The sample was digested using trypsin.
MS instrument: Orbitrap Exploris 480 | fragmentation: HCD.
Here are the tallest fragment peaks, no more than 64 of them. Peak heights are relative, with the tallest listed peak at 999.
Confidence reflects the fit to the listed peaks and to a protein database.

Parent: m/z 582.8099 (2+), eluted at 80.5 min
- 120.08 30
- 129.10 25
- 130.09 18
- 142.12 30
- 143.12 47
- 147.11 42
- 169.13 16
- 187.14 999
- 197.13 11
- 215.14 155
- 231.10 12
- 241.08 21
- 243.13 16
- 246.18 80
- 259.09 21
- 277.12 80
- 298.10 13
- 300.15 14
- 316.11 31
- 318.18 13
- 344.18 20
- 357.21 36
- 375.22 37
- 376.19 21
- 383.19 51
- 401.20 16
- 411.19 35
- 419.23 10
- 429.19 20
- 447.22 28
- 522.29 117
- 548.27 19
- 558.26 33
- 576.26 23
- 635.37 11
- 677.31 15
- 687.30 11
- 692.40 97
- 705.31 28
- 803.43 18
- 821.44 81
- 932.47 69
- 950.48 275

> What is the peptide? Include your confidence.
TIEEGIFEVK - high

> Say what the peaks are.
F immonium (120.08) | y1-H2O (129.10) | y1-NH3 (130.09) | y1 (147.11) | a2 (187.14) | b2-H2O (197.13) | b2 (215.14) | int. EE-CO (231.10) | int. EE-H2O (241.08) | int. IE (243.13) | y2 (246.18) | int. EE (259.09) | int. FE (277.12) | int. EEG-H2O (298.10) | int. EGI (300.15) | int. EEG (316.11) | int. GIF (318.18) | b3 (344.18) | y3-H2O (357.21) | y3 (375.22) | int. FEV (376.19) | int. IEEG (429.19) | int. EGIF (447.22) | y4 (522.29) | y5 (635.37) | y6 (692.40) | y7-H2O (803.43) | y7 (821.44) | y8-H2O (932.47) | y8 (950.48)